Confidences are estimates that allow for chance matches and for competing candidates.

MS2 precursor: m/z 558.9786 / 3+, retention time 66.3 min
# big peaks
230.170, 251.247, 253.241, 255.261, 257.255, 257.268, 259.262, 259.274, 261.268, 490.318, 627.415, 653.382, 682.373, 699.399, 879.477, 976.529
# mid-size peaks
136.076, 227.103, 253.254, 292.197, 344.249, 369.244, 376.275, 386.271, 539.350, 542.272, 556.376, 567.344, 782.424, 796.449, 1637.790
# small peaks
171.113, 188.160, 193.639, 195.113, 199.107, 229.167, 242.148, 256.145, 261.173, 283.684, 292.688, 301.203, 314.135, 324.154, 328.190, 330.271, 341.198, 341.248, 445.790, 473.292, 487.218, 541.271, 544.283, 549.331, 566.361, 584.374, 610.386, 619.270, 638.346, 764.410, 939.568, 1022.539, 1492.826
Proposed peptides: {"[+229.1629]-RPTDPPEYNK[+229.1629]": "near certain"}
Modifications: a TMT 6/10/11-plex tag on the N-terminus and a TMT 6/10/11-plex tag on K10
Elemental formula: C69[13C]8H121N17[15N]2O22
Mass error: -0.2 ppm
Share of listed intensity explained: 45%
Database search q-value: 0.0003
Taxon: Mytilus galloprovincialis
Residues whose order the peaks leave open: P2-T3
Matched peaks:
- b4, 699.399
- intact tag, 230.170
- y5, 879.477
- y6, 976.529
- b4-NH3, 682.373
- y3, 653.382
- y2, 490.318
- y4, 782.424
- y1, 376.275
- a3, 556.376
- b5, 796.449
- Y immonium, 136.076
- b1, 386.271
- b3-NH3, 567.344
- b3^2, 292.688
- internal-PPE, 324.154
- internal-PTD, 314.135
- b4-H2O^2, 341.198
- b3-H2O^2, 283.684
- y4-H2O, 764.410
- y2-NH3, 473.292
- internal-PPEY, 487.218
- b1^2, 193.639
- b3-H2O, 566.361
- b7, 1022.539
- b3, 584.374

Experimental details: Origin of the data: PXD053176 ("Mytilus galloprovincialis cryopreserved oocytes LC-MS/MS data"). The sample analysed here came from Mytilus galloprovincialis. The sample: material: oocytes; multiplexed conditions: seawater control, DMSO 1.5 M, ethylene glycol 1.5 M, each cryoprotectant with flash freezing or monitored slow freezing; fraction: 3. Proteins were cut into peptides with trypsin. The peptides were measured on LTQ Orbitrap Elite.